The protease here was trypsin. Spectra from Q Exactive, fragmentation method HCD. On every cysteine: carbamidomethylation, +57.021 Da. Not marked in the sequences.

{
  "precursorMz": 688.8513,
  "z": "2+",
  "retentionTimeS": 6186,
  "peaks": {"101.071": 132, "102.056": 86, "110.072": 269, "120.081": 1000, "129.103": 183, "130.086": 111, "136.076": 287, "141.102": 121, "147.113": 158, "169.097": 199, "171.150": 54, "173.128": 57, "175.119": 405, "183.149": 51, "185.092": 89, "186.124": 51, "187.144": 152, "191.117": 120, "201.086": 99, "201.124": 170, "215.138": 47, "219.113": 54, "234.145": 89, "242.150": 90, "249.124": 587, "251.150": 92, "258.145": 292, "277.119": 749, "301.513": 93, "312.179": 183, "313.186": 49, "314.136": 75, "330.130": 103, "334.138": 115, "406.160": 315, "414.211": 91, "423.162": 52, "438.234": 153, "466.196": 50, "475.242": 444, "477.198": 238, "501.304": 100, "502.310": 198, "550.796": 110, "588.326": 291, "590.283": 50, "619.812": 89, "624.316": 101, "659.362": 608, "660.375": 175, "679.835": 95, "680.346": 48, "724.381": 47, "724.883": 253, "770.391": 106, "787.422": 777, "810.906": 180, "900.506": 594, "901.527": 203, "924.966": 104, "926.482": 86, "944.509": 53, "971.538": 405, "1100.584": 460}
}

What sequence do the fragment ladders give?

Neutral precursor mass: 1375.688 Da, from m/z 688.8513 at charge 2+.

y-ion ladder, read starting at the C-terminus, from H2O plus a proton (19.018):
y1 175.119: +156.101 = R
y2 312.179: +137.060 = H
y3 475.242: +163.063 = Y
y4 588.326: +113.084 = L/I
y5 659.362: +71.036 = A
y6 787.422: +128.060 = Q
y7 900.506: +113.084 = L/I
y8 971.538: +71.032 = A
y9 1100.584: +129.046 = E
MH+ exceeds the last y ion by 276.11, corresponding to maybe E + F; order not shown

We read the b series from the N-terminus, starting from a proton (1.007):
b2 277.119: +276.112 = maybe E + F; order not shown
b3 406.160: +129.041 = E
b4 477.198: +71.038 = A
b5 590.283: +113.085 = L/I

Reading, N- to C-terminus: {276.112}EALQALYHR (unresolved stretches are given as masses). I and L are not distinguished.

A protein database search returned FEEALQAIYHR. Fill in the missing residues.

- FE: calculated 276.111, observed 276.112
The peptide's calculated mass is 1375.688 Da.

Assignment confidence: 99%
Marked peaks:
- 120.081: imm(F)
- 787.422: y6+
- 277.119: b2+
- 659.362: y5+
- 900.506: y7+
- 249.124: a2+
- 1100.584: y9+
- 475.242: y3+
- 175.119: y1+
- 971.538: y8+
- 406.160: b3+
- 588.326: y4+
- 136.076: imm(Y)
- 110.072: imm(H)
- 477.198: b4+
- 312.179: y2+
- 101.071: imm(Q)
- 550.796: y9++
- 770.391: y6-NH3+
- 330.130: EEA internal
- 201.086: EA internal
- 414.211: IYH internal
- 242.150: LQ internal
- 102.056: imm(E)
- 590.283: b5+
- 313.186: ALQ internal